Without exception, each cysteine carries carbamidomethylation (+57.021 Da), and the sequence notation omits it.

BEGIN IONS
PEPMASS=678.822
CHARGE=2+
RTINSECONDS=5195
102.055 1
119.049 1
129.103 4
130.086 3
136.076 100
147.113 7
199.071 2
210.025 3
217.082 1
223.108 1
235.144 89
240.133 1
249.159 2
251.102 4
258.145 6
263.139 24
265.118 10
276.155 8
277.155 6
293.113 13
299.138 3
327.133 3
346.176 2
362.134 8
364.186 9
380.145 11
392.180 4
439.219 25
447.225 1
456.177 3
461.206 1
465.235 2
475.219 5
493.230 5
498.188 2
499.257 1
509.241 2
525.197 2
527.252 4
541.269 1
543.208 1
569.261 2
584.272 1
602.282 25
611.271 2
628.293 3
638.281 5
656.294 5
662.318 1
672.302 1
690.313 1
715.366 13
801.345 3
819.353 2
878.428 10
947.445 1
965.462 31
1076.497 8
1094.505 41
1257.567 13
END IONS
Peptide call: VYESYLYYEK - 99%
Mods: none | Molecular formula: C66H89N11O20 | Theoretical neutral mass: 1355.6285 Da | Matched intensity: 91% | Backbone bonds with an ion: 9 of 9 | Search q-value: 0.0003 | Precursor neutral mass: 1355.629 Da | Stretches of unproven order: none
Peak assignments: 147.11: y1, 276.16: y2, 439.22: y3, 602.28: y4, 715.37: y5, 878.43: y6, 965.46: y7, 1094.51: y8, 1257.57: y9, 263.14: b2, 392.18: b3, 129.10: y1-H2O, 130.09: y1-NH3, 258.15: y2-H2O, 584.27: y4-H2O, 947.45: y7-H2O, 1076.50: y8-H2O, 461.21: b4-H2O, 235.14: a2, 364.19: a3, 199.07: internal ES-H2O, 217.08: internal ES, 223.11: internal SY-CO, 249.16: internal YL-CO, 251.10: internal SY, 265.12: internal YE-CO, 277.16: internal YL, 293.11: internal YE, 299.14: internal YY-CO, 327.13: internal YY, 362.13: internal YES-H2O, 380.15: internal YES, 456.18: internal YYE, 493.23: internal ESYL, 527.25: internal SYLY, 543.21: internal YESY, 569.26: internal LYYE, 102.06: imm E, 136.08: imm Y

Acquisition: Biological source: Arabidopsis thaliana. The study asks which proteins associate with the BPM substrate adaptors of CUL3-based E3 ubiquitin ligases that regulate the jasmonate transcription factors MYC2, MYC3 and MYC4. GFP-BPM6 complexes were immunoprecipitated from transgenic Arabidopsis seedlings with anti-GFP beads, with anti-HA beads as negative controls, in biological duplicates each split into three affinity purification replicates. Conditions of this sample: material: seedlings; genotype: 35S:GFP-BPM6 overexpression; extract: co-immunoprecipitation. Peptides were produced with trypsin as the protease. The instrument in this experiment was Q Exactive.